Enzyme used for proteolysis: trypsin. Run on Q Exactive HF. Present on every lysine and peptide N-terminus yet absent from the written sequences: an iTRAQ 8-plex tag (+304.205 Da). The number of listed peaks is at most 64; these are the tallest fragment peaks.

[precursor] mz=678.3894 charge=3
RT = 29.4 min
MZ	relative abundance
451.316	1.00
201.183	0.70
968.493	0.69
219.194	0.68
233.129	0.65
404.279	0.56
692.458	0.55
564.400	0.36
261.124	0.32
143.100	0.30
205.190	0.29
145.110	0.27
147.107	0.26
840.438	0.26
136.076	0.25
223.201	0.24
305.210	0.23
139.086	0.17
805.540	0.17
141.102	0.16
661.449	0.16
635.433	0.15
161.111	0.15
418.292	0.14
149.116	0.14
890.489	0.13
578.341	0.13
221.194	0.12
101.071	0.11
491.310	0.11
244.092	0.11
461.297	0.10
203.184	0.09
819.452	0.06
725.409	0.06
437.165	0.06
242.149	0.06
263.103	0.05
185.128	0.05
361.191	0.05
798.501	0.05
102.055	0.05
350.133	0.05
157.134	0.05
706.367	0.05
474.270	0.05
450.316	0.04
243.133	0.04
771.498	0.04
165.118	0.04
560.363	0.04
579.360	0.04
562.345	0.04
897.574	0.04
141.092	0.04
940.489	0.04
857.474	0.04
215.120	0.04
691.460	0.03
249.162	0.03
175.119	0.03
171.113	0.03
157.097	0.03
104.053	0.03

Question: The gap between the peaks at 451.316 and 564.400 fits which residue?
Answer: The gap comes to 113.084. The residue that fits is leucine or isoleucine (L/I), residue mass 113.084.

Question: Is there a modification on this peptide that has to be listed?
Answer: Negative.

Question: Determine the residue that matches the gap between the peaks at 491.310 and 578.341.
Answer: The interval measures 87.031 and matches serine (S), residue mass 87.032.

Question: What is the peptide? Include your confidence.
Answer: VSSFDQPYIGAIK (confident)

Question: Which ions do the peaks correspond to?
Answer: 451.316: y1; 564.400: y2; 635.433: y3; 692.458: y4; 805.540: y5; 404.279: b1; 491.310: b2; 578.341: b3; 725.409: b4; 840.438: b5; 968.493: b6; 242.149: int(IGA); 350.133: int(SFD); 437.165: int(SSFD); 101.071: imm. Q; 136.076: imm. Y; 305.210: whole tag

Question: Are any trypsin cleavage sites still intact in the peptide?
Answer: No missed sites.

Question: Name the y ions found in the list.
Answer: y1, y2, y3, y4 and y5.

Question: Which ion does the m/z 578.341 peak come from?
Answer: The ion observed at m/z 578.341 is b3. It represents the first 3 residues (VSS), charge 1+.